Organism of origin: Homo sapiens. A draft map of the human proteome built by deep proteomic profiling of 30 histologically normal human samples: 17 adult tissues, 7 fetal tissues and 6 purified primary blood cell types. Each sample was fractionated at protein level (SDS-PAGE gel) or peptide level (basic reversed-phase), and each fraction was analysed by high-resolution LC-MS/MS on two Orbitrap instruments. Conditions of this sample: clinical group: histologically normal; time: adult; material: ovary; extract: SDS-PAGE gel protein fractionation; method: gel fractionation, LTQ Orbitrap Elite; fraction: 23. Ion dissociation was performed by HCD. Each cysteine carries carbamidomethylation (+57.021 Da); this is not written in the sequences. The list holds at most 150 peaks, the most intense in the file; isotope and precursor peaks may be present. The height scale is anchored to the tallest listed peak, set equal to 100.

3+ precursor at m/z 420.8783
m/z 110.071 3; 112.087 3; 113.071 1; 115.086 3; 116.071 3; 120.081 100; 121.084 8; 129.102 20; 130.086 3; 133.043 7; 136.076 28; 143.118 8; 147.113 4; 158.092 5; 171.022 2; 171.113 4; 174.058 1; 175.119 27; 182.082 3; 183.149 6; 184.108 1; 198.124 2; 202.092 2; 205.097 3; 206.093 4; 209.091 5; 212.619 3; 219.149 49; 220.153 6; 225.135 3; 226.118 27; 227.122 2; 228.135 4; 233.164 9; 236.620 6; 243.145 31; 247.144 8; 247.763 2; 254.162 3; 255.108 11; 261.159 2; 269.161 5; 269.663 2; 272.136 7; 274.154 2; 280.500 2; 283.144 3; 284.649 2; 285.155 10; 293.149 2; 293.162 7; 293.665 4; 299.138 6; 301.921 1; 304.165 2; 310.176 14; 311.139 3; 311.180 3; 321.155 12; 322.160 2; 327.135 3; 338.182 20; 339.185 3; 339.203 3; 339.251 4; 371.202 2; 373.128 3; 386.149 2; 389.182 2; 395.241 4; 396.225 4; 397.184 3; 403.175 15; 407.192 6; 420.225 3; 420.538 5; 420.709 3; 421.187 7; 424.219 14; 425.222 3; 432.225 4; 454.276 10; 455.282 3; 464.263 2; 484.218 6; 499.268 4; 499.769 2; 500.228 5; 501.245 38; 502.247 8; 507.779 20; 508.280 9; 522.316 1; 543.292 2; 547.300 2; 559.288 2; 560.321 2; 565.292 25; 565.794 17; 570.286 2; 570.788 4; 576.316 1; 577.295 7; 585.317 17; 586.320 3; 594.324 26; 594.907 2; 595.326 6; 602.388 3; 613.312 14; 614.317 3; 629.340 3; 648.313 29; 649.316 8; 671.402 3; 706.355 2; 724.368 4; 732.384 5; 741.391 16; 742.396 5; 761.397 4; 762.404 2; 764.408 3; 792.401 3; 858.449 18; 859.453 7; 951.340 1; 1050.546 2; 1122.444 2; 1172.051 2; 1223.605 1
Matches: {"MDRPIFYYR": "secure"}
Calculated monoisotopic mass: 1259.6121 Da
Share of listed intensity explained: 51%
Species: Homo sapiens
Stretches of unproven order: none
Peak identities:
ion	m/z
imm R-NH3	112.087
imm F	120.081
imm F M+1	121.084
imm Y	136.076
y_1-NH3+	158.092
y_1+	175.119
b_3++	202.092
internal IF-CO	233.164
internal RP	254.162
internal IF	261.159
internal DR	272.136
internal FY-CO	283.144
internal YY-CO	299.138
internal FY	311.139
y_2-NH3+	321.155
y_2-NH3+ M+1	322.160
internal YY	327.135
y_2+	338.182
y_2+ M+1	339.185
b_3-NH3+	386.149
b_3+	403.175
y_3-NH3+	484.218
y_7-NH3++	499.268
y_7-NH3++ M+1	499.769
b_4+	500.228
y_3+	501.245
y_3+ M+1	502.247
y_7++	507.779
y_7++ M+1	508.280
y_8++	565.292
y_8++ M+1	565.794
a_5+	585.317
a_5+ M+1	586.320
b_5+	613.312
b_5+ M+1	614.317
y_4+	648.313
y_4+ M+1	649.316
y_5+	761.397
y_5+ M+1	762.404
y_6+	858.449
y_6+ M+1	859.453